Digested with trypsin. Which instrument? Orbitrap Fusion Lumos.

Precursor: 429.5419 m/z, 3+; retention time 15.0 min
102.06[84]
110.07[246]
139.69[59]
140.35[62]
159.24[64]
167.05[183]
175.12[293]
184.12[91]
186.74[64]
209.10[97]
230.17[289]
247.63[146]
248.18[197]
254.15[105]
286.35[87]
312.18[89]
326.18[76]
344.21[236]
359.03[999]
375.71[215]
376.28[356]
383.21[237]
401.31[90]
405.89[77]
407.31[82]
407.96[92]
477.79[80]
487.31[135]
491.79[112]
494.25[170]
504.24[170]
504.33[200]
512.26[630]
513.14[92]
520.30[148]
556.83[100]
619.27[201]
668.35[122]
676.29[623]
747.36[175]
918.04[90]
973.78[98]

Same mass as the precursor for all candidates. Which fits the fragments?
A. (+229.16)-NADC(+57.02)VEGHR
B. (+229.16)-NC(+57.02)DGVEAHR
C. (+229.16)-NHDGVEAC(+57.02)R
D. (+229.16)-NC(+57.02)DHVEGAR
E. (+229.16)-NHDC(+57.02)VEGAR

Option B.

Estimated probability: 99%
Fragment ions:
- immonium E, 102.06
- immonium H, 110.07
- y1, 175.12
- int(AH), 209.10
- cleaved tag, 230.17
- y4-18^2, 247.63
- y2, 312.18
- b1, 344.21
- y3, 383.21
- y4-18, 494.25
- b2, 504.24
- y4, 512.26
- b3, 619.27
- y6, 668.35
- b4, 676.29